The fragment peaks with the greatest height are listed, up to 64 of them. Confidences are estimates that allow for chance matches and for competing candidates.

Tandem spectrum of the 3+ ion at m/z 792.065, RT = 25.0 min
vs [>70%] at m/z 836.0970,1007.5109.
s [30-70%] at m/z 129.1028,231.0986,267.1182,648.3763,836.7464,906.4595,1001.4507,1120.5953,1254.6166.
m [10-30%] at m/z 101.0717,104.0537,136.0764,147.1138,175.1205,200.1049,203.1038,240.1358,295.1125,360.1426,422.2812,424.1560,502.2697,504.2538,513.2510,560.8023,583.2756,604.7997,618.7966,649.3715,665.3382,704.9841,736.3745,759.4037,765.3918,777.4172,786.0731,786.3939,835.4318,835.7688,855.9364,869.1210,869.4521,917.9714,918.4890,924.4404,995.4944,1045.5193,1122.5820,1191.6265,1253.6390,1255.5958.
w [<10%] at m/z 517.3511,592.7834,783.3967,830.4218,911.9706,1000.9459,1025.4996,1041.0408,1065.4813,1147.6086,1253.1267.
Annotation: {"147.1138": "y1 +K", "422.2812": "y3 +FK", "648.3763": "y5 +PE", "777.4172": "y6 +E", "906.4595": "y7 +E", "1007.5109": "y8 +T", "504.2538": "y8++", "1120.5953": "y9 +L", "560.8023": "y9++", "1191.6265": "y10 +A", "911.9706": "y17++", "295.1125": "b2 +MY", "424.1560": "b3 +E", "665.3382": "b5 +KL", "736.3745": "b6 +A", "924.4404": "b8 +GM", "513.2510": "b9++ +T", "129.1028": "y1-H2O", "759.4037": "y6-H2O", "1065.4813": "b10-NH3", "583.2756": "b11-H2O++", "618.7966": "b12-H2O++", "267.1182": "a2", "786.3939": "p-NH3+++", "203.1038": "internal-TE-CO", "231.0986": "internal-TE", "360.1426": "internal-TEE", "502.2697": "internal-PEFK", "104.0537": "immonium M", "136.0764": "immonium Y"}
Call: MYEKLAGMTGTALTEEPEFKK
Conf.: almost certain
Formula: C105H168N24O34S2
Monoisotopic mass: 2373.1596 Da
Intensity explained: 56%
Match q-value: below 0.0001
Precursor neutral mass: 2373.173 Da

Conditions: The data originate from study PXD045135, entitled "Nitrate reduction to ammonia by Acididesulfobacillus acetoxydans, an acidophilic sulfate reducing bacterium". Organism: Acididesulfobacillus acetoxydans. Sample conditions: strain: DSM 29876; material: cells; medium: anoxic basal medium with glycerol and yeast extract; time: mid-exponential phase; treatment: nitrate as electron acceptor (20 mM nitrate). Digestion protease: trypsin. Data were collected with HCD fragmentation on Orbitrap Exploris 480.